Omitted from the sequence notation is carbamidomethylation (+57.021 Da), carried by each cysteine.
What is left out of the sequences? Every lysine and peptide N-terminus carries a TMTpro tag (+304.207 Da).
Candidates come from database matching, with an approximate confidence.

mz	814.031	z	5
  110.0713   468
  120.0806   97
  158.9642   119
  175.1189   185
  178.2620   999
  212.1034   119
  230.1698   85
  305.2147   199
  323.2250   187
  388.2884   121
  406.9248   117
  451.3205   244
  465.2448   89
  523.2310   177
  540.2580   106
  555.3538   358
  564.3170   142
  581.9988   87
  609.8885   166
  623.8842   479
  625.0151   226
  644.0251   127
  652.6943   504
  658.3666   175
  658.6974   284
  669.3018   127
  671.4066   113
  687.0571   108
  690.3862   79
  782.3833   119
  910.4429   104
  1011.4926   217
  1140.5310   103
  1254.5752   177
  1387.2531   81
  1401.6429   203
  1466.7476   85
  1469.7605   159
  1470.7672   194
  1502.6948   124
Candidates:
  CVIKHPNGTQETILLNHTFNETQIEW[Dioxidation]FR: 90%
PTMs: dioxidation on W26
Monoisotopic mass: 4065.1028 Da
Backbone bonds with an ion: 17 of 27
Source protein: Aconitate hydratase, mitochondrial (Aco2, Q99KI0)
Taxon: Mus musculus
Observed mass: 4065.119 Da
Order not fixed by the main ion series: I3-K4, P6-Q10, I13-H17, W26-F27
Identified fragments: {"110.0713": "imm. H", "120.0806": "imm. F", "175.1189": "y1", "212.1034": "int. PN", "305.2147": "tag ion", "465.2448": "b1", "523.2310": "y3-NH3", "540.2580": "y3", "555.3538": "b4++", "564.3170": "b2", "581.9988": "b10+++", "623.8842": "b5++", "625.0151": "b11+++", "658.6974": "b12+++", "669.3018": "y4", "782.3833": "y5", "910.4429": "y6", "1011.4926": "y7", "1140.5310": "y8", "1254.5752": "y9", "1401.6429": "y10", "1502.6948": "y11"}

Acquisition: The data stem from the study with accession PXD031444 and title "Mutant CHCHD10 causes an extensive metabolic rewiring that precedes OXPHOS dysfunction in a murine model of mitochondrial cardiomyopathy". The specimen is from Mus musculus. The peptides come from proteins digested with trypsin. Instrument and fragmentation method: Orbitrap Fusion Lumos, HCD.